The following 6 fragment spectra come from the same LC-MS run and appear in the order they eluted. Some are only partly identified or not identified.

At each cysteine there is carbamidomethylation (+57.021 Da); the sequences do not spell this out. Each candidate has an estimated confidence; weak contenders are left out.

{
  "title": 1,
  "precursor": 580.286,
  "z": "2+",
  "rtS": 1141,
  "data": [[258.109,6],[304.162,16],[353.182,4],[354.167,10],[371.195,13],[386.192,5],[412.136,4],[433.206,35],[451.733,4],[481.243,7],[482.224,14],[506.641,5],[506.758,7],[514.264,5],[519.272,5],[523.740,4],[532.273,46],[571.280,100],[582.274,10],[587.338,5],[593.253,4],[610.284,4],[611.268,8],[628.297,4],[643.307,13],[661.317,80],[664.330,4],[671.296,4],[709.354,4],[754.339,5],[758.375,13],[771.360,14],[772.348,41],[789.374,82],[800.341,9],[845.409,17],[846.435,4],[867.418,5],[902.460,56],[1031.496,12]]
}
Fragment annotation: 304.16 is y2 +ER | 532.27 is y4 +EV | 789.37 is y6 +EQ | 902.46 is y7 +L | 451.73 is y7^2 | 258.11 is b2 +EQ | 371.20 is b3 +L | 628.30 is b5 +EQ | 514.26 is y4-H2O | 643.31 is y5-NH3 | 771.36 is y6-H2O | 772.35 is y6-NH3 | 386.19 is y6-H2O^2 | 506.76 is y8-H2O^2 | 353.18 is b3-H2O | 354.17 is b3-NH3 | 482.22 is b4-H2O | 610.28 is b5-H2O | 611.27 is b5-NH3 | 571.28 is precursor-H2O^2
Interpretation: EQLEQEVER
Confidence: 0.40
Next best: EQLQEEVER (0.35)
Two adjacent residues could be the other way round.

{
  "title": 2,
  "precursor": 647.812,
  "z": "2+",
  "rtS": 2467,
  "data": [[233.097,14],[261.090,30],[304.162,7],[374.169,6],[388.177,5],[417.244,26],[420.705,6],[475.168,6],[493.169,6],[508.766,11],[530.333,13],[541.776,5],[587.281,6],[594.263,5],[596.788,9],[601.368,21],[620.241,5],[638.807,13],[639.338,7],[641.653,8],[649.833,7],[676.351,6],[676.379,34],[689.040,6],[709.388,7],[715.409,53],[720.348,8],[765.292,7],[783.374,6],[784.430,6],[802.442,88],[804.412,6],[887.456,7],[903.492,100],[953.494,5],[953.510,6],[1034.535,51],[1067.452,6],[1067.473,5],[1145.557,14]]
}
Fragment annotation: none
Interpretation: none found

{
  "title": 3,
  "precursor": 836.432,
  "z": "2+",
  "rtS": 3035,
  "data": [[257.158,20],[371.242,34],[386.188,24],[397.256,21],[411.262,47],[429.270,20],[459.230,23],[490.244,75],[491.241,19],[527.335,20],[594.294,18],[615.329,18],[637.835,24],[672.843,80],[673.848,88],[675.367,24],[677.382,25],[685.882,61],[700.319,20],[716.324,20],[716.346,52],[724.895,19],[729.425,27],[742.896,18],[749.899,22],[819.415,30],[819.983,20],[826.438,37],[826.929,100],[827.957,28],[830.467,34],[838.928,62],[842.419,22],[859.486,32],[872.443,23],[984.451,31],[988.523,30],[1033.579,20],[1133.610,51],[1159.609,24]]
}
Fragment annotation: 490.24 is y4 | 716.35 is y6 +PE | 872.44 is y7 +R | 672.84 is y11^2 | 459.23 is b4 | 386.19 is y3-NH3 | 984.45 is y8-NH3
Interpretation: LVDMVLERPESPMR
Confidence: 0.85
Formula: C71H122N20O22S2 | Order taken from the database: L1-D3, V5-E7, P9-E10, S11-R14

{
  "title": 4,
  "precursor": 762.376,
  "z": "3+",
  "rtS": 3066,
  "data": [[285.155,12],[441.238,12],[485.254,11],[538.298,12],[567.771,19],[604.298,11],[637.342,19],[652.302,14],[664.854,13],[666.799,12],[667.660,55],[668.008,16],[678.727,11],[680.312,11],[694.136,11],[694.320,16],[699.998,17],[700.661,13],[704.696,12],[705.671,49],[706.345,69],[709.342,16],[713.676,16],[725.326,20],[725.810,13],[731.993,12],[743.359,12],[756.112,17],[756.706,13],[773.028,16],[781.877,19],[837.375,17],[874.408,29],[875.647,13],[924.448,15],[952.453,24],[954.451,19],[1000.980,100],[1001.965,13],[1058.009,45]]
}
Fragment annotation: none
Interpretation: no reliable match

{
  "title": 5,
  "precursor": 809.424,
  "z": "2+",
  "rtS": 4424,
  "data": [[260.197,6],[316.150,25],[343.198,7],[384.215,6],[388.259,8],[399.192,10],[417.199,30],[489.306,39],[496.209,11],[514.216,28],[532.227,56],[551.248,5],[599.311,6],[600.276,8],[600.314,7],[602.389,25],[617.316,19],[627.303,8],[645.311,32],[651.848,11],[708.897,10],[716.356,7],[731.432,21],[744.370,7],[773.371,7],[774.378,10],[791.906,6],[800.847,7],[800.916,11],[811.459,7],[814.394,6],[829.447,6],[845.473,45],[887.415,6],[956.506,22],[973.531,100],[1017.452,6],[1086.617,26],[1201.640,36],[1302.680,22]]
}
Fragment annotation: 845.47 is y7 | 973.53 is y8 +Q | 1086.62 is y9 +I | 1201.64 is y10 +D | 417.20 is b4 | 532.23 is b5 +D | 645.31 is b6 +I | 773.37 is b7 +Q | 956.51 is y8-NH3 | 744.37 is y13-NH3^2 | 399.19 is b4-H2O | 514.22 is b5-H2O | 627.30 is b6-H2O | 617.32 is a6 | 800.92 is precursor-NH3^2 | 343.20 is internal QTL
Interpretation: LSSEDIQQTLTNIR
Confidence: 0.80

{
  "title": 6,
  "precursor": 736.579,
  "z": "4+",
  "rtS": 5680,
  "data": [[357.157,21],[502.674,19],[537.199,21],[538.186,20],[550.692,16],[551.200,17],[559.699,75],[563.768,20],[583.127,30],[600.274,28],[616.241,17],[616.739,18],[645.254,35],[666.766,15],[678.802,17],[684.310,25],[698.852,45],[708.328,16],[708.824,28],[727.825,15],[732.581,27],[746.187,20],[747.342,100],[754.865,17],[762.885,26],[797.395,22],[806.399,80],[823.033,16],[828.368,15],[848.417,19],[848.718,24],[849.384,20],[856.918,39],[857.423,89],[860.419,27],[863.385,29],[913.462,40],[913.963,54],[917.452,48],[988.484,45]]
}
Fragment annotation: none
Interpretation: not identified

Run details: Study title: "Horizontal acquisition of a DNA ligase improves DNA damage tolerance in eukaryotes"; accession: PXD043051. The sample is from Adineta vaga. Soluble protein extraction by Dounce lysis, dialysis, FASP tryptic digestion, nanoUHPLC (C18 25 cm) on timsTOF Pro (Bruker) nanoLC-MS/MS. Experimental condition: material: whole animal soluble protein extract. Proteolysis was carried out with trypsin. Measured on timsTOF Pro.